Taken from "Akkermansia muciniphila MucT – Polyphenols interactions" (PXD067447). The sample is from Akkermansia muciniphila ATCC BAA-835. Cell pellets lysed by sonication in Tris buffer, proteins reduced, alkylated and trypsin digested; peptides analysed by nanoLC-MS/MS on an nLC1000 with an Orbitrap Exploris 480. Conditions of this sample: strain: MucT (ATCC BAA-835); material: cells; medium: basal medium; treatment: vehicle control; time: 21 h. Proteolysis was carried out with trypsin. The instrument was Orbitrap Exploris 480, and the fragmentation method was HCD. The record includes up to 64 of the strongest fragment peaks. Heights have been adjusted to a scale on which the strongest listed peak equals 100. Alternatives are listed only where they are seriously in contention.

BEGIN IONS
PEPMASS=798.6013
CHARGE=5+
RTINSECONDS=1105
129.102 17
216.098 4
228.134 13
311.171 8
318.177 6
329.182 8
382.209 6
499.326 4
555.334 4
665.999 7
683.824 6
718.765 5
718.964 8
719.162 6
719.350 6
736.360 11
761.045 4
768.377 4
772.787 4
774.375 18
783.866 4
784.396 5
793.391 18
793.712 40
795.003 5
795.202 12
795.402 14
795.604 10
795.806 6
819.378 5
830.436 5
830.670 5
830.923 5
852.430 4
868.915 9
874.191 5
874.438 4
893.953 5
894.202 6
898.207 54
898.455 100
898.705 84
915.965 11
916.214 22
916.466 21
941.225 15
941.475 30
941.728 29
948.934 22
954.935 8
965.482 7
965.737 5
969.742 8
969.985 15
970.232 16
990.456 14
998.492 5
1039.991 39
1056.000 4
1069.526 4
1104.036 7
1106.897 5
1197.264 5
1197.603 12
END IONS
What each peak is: 129.10 [y1-H2O], 228.13 [b2], 311.17 [b3-H2O], 329.18 [b3], 382.21 [b4-H2O], 768.38 [b8], 793.71 [y19+++], 795.00 [prec-H2O^5], 795.20 [prec-NH3^5], 795.40 [prec-NH3^5 M+1], 795.60 [prec-NH3^5 M+2], 795.81 [prec-NH3^5 M+3], 874.44 [b16++], 1106.90 [y27+++], 1197.26 [y30+++], 1197.60 [y30+++ M+1]
Peptide call: INTAPSSPWKQSQGKHEQAHRQQITEEHVQAYFK (prob. 60%)
Measured neutral mass: 3987.970 Da